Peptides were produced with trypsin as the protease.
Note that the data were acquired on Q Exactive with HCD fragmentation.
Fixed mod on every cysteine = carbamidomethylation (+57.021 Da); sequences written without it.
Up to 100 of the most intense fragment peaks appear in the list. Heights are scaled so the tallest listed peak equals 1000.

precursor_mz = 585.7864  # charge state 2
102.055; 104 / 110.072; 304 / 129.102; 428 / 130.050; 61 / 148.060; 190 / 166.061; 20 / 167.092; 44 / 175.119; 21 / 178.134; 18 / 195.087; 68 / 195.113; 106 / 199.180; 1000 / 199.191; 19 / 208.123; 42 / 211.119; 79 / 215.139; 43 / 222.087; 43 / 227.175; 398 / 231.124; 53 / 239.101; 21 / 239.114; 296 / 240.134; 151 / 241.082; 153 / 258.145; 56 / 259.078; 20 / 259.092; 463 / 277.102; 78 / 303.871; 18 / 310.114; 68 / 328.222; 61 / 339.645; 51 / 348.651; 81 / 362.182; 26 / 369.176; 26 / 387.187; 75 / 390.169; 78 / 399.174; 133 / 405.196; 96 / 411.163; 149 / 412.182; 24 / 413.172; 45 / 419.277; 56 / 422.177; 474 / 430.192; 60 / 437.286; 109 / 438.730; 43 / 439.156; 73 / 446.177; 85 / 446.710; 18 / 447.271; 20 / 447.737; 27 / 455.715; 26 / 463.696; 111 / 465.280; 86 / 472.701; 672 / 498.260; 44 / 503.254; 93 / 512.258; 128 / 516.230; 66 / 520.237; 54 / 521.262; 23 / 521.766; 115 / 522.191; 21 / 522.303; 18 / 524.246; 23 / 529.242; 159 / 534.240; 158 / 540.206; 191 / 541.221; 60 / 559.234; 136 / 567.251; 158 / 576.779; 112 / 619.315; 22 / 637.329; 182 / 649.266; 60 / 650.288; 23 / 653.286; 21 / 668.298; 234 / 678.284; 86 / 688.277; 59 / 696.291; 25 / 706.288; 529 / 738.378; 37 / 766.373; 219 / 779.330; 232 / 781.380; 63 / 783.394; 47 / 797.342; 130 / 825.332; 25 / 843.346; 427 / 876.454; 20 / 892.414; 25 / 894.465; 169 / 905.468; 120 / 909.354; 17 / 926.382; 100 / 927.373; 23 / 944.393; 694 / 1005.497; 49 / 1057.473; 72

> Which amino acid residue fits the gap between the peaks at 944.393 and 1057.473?
The observed gap, 113.080, agrees with the residue mass of leucine or isoleucine (L/I), 113.084.

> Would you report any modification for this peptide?
Nope.

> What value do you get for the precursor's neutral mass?
1169.558 Da, found by subtracting 1.00728 from the m/z and multiplying the difference by 2.

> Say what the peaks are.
{"148.060": "y1 +E", "277.102": "y2 +E", "405.196": "y3 +K", "534.240": "y4 +E", "649.266": "y5 +D", "706.288": "y6 +G", "843.346": "y7 +H", "422.177": "y7²⁺", "944.393": "y8 +T", "472.701": "y8²⁺", "1057.473": "y9 +I", "529.242": "y9²⁺", "227.175": "b2 +II", "328.222": "b3 +T", "465.280": "b4 +H", "522.303": "b5 +G", "637.329": "b6 +D", "766.373": "b7 +E", "894.465": "b8 +K", "447.737": "b8²⁺", "512.258": "b9²⁺ +E", "130.050": "y1-H2O", "259.092": "y2-H2O", "387.187": "y3-H2O", "516.230": "y4-H2O", "688.277": "y6-H2O", "825.332": "y7-H2O", "413.172": "y7-H2O²⁺", "926.382": "y8-H2O", "927.373": "y8-NH3", "463.696": "y8-H2O²⁺", "520.237": "y9-H2O²⁺", "447.271": "b4-H2O", "619.315": "b6-H2O", "876.454": "b8-H2O", "438.730": "b8-H2O²⁺", "1005.497": "b9-H2O", "503.254": "b9-H2O²⁺", "199.180": "a2", "437.286": "a4", "738.378": "a7", "576.779": "p-H2O²⁺", "167.092": "HG-CO internal", "195.087": "HG internal", "211.119": "TH-CO internal", "215.139": "IT internal", "239.114": "TH internal", "240.134": "EK-H2O internal", "258.145": "EK internal", "310.114": "HGD internal", "411.163": "THGD internal", "430.192": "GDEK internal", "439.156": "HGDE internal", "102.055": "immonium E", "110.072": "immonium H"}

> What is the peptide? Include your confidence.
IITHGDEKEE
Match confidence: 99%

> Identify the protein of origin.
Myosin regulatory light chain 2, atrial isoform (MYL7, Q01449), residues 166 to 175.

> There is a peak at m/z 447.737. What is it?
Peak at m/z 447.737, assigned b8²⁺: the first 8 residues (IITHGDEK), charge 2+.